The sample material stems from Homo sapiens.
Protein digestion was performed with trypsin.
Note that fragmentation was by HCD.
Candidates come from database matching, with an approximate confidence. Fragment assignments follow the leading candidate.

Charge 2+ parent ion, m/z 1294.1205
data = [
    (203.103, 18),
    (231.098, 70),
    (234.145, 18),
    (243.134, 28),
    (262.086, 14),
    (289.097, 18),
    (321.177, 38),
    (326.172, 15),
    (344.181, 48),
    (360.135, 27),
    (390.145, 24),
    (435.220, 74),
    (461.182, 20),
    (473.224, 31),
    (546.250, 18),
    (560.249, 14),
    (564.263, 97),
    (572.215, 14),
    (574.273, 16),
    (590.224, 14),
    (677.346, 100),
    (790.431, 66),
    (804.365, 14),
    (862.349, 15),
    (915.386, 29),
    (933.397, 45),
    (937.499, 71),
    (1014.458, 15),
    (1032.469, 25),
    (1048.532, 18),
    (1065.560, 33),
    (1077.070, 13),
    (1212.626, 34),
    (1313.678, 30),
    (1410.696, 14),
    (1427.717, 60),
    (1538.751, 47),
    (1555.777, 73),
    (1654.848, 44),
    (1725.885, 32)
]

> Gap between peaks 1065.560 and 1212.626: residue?
Observed difference: 147.066. Matching residue: phenylalanine (F). Residue mass: 147.068.

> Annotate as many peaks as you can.
a_2 203.103
b_2 231.098
y_2 234.145
EL internal 243.134
TC[+57.0215] internal 262.086
C[+57.0215]Q internal 289.097
y_3 321.177
b_3-18 326.172
b_3 344.181
C[+57.0215]QA internal 360.135
TC[+57.0215]Q internal 390.145
y_4 435.220
TC[+57.0215]QA internal 461.182
b_4 473.224
y_5-18 546.250
y_5 564.263
b_5 574.273
y_6 677.346
y_7 790.431
b_8-18 915.386
b_8 933.397
y_8 937.499
b_9-18 1014.458
b_9 1032.469
y_9-17 1048.532
y_9 1065.560
y_10 1212.626
y_11 1313.678
y_12-17 1410.696
y_12 1427.717
y_13-17 1538.751
y_13 1555.777
y_14 1654.848
y_15 1725.885

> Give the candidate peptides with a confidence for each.
TELETC[+57.0215]QAVQNTFQFLLENSSK (99%)

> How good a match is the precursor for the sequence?
We calculate m/z 1294.1209, so the error is -0.3 ppm.

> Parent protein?
F-BAR and double SH3 domains protein 2 (FCHSD2, O94868), residues 255 to 276.

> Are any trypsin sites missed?
None.